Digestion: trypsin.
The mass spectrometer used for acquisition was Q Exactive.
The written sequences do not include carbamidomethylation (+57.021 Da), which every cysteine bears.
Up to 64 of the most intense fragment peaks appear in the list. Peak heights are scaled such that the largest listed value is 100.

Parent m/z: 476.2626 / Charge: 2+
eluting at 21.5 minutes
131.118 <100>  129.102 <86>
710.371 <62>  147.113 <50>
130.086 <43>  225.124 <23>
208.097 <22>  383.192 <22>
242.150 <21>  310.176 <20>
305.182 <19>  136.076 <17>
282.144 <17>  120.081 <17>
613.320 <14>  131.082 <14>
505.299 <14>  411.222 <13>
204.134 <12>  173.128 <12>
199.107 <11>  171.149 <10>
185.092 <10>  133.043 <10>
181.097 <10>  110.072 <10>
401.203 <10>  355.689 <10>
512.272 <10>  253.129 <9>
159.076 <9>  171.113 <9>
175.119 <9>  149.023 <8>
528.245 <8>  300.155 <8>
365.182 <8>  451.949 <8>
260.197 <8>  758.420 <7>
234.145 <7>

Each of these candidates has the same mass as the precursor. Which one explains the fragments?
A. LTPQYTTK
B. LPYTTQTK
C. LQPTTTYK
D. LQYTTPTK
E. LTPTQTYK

LQPTTTYK, option C.

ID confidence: firm
Peak annotations: 129.102 y1-H2O; 710.371 y6; 147.113 y1; 130.086 y1-NH3; 225.124 b2-NH3; 242.150 b2; 310.176 y2; 136.076 Y immonium; 282.144 internal PTT-H2O; 613.320 y5; 411.222 y3; 401.203 internal PTTT; 355.689 y6^2; 512.272 y4; 300.155 internal PTT